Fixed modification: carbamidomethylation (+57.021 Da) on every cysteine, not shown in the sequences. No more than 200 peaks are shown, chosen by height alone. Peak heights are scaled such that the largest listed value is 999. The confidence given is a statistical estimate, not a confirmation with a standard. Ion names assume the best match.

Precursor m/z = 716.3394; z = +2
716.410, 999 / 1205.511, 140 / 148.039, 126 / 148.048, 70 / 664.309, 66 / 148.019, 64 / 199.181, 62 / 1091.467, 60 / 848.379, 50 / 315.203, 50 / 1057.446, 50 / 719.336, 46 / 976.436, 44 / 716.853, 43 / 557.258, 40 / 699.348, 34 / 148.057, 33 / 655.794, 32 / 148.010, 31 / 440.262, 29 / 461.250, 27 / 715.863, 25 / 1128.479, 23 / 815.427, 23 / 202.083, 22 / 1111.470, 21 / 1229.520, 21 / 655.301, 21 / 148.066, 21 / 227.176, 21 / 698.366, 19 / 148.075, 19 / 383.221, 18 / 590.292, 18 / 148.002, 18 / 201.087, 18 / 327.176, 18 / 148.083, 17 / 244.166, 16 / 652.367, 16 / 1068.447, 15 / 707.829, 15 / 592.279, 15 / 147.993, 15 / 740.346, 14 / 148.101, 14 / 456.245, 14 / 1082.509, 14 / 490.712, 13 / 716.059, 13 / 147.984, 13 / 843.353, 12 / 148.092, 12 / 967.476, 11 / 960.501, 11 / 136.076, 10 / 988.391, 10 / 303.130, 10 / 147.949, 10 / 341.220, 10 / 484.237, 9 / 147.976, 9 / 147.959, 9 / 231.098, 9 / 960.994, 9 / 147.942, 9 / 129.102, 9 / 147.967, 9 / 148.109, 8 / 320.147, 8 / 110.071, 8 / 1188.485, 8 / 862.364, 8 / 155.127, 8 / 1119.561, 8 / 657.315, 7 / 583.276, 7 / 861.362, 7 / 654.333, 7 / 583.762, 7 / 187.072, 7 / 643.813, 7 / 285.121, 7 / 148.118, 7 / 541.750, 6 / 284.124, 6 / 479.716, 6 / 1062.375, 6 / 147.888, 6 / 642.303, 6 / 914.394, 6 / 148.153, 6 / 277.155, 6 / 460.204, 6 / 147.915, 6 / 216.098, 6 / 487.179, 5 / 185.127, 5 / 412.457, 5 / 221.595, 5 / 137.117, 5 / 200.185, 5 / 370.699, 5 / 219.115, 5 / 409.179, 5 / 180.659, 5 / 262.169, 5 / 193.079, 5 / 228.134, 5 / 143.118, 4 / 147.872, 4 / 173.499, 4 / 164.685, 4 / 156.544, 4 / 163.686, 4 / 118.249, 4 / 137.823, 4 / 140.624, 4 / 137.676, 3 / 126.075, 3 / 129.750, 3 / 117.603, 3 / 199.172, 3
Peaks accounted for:
  461.250 y4
  590.292 y5 +E
  719.336 y6 +E
  848.379 y7 +E
  976.436 y8 +Q
  1091.467 y9 +D
  1205.511 y10 +N
  227.176 b2 +LL
  341.220 b3 +N
  456.245 b4 +D
  479.716 y8-H2O++
  1188.485 y10-NH3
  199.181 a2
  707.829 precursor-NH3++
  487.179 NDQE internal
  200.185 a2 isotope
Top candidate: LLNDQEEEGTQR
Confidence: near certain, 99%
Mods: none | Monoisotopic mass: 1430.6638 Da | Precursor error: +0.3 ppm | Explained intensity: 17% | Backbone bonds with an ion: 7 of 11 | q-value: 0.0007 | Protein match: T-cell acute lymphocytic leukemia protein 1 (TAL1, P17542) | Measured neutral mass: 1430.664 Da | Order taken from the database: G9-R12

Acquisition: The sample is from Homo sapiens. Sample details: strain: Jurkat T cells with heavy-labelled Raji B cells; material: PD-1-OST affinity-purified complexes from cell lysate; extract: Strep-Tactin affinity purification. Enzyme: trypsin. Measurements were performed with Orbitrap Fusion Lumos as the instrument. The software merged each recognised isotope cluster into one peak at charge 1.